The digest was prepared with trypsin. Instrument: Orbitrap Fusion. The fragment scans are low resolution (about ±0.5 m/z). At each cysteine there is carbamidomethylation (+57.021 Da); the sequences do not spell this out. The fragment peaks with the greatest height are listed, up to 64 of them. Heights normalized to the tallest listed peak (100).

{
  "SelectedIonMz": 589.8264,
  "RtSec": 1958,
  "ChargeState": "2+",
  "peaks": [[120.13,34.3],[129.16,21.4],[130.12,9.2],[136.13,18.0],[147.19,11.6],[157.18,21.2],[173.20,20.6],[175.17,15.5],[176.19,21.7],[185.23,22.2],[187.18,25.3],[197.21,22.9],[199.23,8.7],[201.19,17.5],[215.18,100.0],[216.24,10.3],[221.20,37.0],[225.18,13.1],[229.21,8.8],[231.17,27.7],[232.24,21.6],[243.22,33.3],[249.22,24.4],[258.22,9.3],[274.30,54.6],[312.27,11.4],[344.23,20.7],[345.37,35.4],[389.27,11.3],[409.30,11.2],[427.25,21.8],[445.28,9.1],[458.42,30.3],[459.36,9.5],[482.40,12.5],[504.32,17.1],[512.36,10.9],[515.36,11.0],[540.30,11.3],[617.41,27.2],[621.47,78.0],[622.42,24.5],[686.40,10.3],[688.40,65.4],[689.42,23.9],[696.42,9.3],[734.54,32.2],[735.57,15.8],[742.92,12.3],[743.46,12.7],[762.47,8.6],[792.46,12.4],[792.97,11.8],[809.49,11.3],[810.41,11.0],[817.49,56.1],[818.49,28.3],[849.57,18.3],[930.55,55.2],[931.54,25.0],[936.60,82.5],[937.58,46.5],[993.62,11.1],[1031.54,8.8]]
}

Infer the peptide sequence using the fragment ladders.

For the precursor at m/z 589.8264 in charge state 2+, the neutral mass is 1177.638 Da.

y ladder (C-terminus first), start = water + proton (19.018):
y1 175.17: +156.15 = R
y2 232.24: +57.07 = G
y3 345.37: +113.13 = L/I
y4 458.42: +113.05 = L/I
y5 621.47: +163.05 = Y
y6 734.54: +113.07 = L/I
y7 849.57: +115.03 = D
y8 936.60: +87.03 = S
From the end of the y ladder to the whole peptide (MH+): 242.05 = maybe E + L/I, or K/Q + N; order not shown

Reading from the N-terminal end, the b series starts at a proton (1.007):
b2 243.22: +242.21 = maybe E + L/I, or K/Q + N; order not shown
b4 445.28: +202.06 = maybe A + M, or D + S, or T + T; order not shown

Combined: {242.21}SDLYLLGR. These steps give only the mass of each gap. Read L as L or I.

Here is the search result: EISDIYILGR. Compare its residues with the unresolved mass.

EI accounts for the 242.21 gap (calc. 242.127).
Total: 1177.634 Da calculated, 1177.638 Da from the precursor.

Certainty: almost certain
Ion assignments:
175.17,y1
232.24,y2
345.37,y3
458.42,y4
621.47,y5
734.54,y6
849.57,y7
936.60,y8
243.22,b2
445.28,b4
157.18,y1-H2O
225.18,b2-H2O
312.27,b3-H2O
427.25,b4-H2O
540.30,b5-H2O
215.18,a2
136.13,Imm-Y
459.36,y4 13C
622.42,y5 13C
735.57,y6 13C
937.58,y8 13C